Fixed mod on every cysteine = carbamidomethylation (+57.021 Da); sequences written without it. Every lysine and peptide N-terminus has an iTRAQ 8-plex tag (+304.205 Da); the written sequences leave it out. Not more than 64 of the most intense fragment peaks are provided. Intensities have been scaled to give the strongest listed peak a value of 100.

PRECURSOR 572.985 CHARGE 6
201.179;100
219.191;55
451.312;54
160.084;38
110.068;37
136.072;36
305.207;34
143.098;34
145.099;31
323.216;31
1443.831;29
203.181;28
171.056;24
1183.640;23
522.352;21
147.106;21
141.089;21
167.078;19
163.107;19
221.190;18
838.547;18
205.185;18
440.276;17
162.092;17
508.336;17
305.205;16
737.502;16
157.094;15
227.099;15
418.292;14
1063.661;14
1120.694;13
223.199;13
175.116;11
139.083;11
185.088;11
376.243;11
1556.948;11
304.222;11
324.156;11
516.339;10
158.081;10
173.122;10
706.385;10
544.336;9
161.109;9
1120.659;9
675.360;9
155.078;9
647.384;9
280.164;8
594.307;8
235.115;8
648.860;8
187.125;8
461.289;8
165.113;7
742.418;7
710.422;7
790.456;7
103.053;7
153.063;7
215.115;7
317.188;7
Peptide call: KTPQGPPEIYSDTQFPSLQSTAK
P(correct): 0.90
Modified residues: only the fixed ones; Bond coverage: 9 of 22; Taxon: Mus musculus; Measured neutral mass: 3431.866 Da
Peak identities: 451.312 [y1+], 522.352 [y2+], 710.422 [y4+], 737.502 [b1+], 838.547 [b2+], 1063.661 [b4+], 1120.694 [b5+], 1443.831 [b8+], 1556.948 [b9+], 136.072 [Y immonium], 305.207 [intact tag]

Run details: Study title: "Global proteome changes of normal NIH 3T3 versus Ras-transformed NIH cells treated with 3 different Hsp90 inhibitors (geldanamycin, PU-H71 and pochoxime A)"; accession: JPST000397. The analysed material came from Mus musculus. Proteins were subjected to digestion with trypsin. Spectrometer: TripleTOF 5600.